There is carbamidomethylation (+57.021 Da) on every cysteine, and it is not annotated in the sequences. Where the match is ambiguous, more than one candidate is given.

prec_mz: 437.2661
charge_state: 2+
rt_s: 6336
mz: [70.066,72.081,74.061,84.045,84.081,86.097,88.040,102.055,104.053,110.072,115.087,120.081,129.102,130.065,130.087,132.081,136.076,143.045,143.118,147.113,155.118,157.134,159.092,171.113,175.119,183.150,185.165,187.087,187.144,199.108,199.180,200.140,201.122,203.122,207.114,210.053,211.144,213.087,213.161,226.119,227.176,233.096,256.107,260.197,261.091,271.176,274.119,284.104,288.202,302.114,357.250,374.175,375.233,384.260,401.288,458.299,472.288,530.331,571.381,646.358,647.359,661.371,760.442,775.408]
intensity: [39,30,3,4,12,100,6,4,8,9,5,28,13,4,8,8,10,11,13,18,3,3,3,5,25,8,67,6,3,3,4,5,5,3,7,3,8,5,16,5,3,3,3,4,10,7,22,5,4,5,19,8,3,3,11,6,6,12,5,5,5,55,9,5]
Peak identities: 175.119 (y1) | 288.202 (y2) | 401.288 (y3) | 530.331 (y4) | 661.371 (y5) | 760.442 (y6) | 213.161 (b2) | 271.176 (y2-NH3) | 384.260 (y3-NH3) | 185.165 (a2) | 199.180 (LI-CO internal) | 227.176 (LI internal) | 233.096 (ME-CO internal) | 261.091 (ME internal) | 374.175 (MEL internal) | 72.081 (Imm-V) | 84.045 (Imm-E-H2O) | 86.097 (Imm-L/I) | 102.055 (Imm-E) | 104.053 (Imm-M)
Interpretation: LVMELIR (0.99)
Mods: none; Precursor error: +2.6 ppm; Intensity explained: 52%; Protein's organism: Caenorhabditis elegans; Order not fixed by the main ion series: none

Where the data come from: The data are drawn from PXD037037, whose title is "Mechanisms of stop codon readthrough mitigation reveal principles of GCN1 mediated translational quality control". The study's record names Caenorhabditis elegans and Homo sapiens. The protease here was trypsin. The spectra come from Q Exactive HF, and fragmentation was by HCD.